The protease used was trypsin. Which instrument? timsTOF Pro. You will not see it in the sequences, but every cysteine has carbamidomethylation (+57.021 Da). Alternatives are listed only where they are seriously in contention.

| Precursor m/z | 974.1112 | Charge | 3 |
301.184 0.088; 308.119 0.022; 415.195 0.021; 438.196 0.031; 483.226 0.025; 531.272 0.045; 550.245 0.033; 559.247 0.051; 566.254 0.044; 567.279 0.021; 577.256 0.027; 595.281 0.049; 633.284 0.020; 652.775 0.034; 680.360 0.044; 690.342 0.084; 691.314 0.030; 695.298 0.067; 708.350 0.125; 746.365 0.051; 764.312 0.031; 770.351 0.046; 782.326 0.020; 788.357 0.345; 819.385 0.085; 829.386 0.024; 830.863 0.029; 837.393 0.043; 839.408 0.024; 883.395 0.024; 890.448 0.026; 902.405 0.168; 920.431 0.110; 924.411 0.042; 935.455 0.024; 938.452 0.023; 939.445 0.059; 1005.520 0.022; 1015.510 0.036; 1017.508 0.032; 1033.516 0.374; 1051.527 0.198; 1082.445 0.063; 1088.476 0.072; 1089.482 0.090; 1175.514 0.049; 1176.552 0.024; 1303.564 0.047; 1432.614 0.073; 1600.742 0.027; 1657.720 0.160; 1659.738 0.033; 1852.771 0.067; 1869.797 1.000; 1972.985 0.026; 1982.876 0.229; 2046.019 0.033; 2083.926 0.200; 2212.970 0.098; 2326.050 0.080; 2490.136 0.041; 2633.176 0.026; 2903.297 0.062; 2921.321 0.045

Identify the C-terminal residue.
That is lysine (K).

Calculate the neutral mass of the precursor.
The calculation (m/z − 1.00728) × 3 returns 2919.312 Da.

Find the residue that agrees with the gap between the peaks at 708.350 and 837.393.
For a gap of 129.043, the match is glutamate (E), with residue mass 129.043.

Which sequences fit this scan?
SSISGYLETIPDPQQESWNPCTEPGK [secure, 99%]

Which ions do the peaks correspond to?
301.184 y3; 531.272 y5; 691.314 y6; 788.357 y7; 902.405 y8; 1088.476 y9; 1175.514 y10; 652.775 y11 2+; 1432.614 y12; 1657.720 y14; 1869.797 y16; 1982.876 y17; 2083.926 y18; 2212.970 y19; 2326.050 y20; 2633.176 y23; 595.281 b6; 708.350 b7; 837.393 b8; 938.452 b9; 1051.527 b10; 770.351 y7-H2O; 1852.771 y16-NH3; 577.256 b6-H2O; 690.342 b7-H2O; 819.385 b8-H2O; 920.431 b9-H2O; 1033.516 b10-H2O; 680.360 a7; 438.196 internal PDPQ; 566.254 internal PDPQQ; 695.298 internal PDPQQE; 1089.482 y9 iso1

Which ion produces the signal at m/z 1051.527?
The peak at m/z 1051.527 is the ion b10, which here means the first 10 residues (SSISGYLETI), charge 1+.

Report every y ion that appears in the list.
y3, y5, y6, y7, y8, y9, y10, y11, y12, y14, y16, y17, y18, y19, y20 and y23.

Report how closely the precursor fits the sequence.
Theory gives m/z 974.1150; the error is then -3.9 ppm.

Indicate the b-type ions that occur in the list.
b6, b7, b8, b9 and b10.